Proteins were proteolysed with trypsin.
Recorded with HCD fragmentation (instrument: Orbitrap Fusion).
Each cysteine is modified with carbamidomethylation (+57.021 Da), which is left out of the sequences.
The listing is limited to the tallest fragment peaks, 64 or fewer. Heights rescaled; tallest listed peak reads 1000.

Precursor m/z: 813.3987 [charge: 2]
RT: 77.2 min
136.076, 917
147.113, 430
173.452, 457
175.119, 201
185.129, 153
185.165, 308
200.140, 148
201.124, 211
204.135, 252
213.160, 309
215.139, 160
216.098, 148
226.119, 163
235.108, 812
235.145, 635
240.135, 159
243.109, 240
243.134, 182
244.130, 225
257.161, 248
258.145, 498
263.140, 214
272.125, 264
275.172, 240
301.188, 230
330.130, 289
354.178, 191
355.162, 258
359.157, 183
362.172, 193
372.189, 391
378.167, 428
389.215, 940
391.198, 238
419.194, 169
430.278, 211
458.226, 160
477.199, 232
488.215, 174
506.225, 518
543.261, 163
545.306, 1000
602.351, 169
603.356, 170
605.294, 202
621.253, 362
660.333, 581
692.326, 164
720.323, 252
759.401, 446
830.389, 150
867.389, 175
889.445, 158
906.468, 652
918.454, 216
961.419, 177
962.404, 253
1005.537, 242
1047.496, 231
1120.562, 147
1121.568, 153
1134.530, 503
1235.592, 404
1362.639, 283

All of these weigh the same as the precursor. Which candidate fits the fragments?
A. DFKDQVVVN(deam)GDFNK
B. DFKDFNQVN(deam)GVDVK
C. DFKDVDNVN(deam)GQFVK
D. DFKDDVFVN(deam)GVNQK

Final answer: D, DFKDDVFVN(deam)GVNQK.

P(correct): 98%
Ions assigned: 147.113 [y1]; 235.108 [a2]; 243.109 [int. NQ]; 244.130 [int. KD]; 257.161 [y2-H2O]; 258.145 [y2-NH3]; 272.125 [int. VN(deam)G]; 275.172 [y2]; 330.130 [int. DDV]; 359.157 [int. KDD]; 362.172 [int. DVF]; 372.189 [y3-NH3]; 389.215 [y3]; 391.198 [b3]; 419.194 [int. FVN(deam)G]; 458.226 [int. KDDV]; 477.199 [int. DDVF]; 488.215 [b4-H2O]; 506.225 [b4]; 545.306 [y5]; 621.253 [b5]; 660.333 [y6]; 692.326 [a6]; 720.323 [b6]; 759.401 [y7]; 867.389 [b7]; 889.445 [y8-NH3]; 906.468 [y8]; 1005.537 [y9]; 1120.562 [y10]; 1121.568 [y10 13C]; 1235.592 [y11]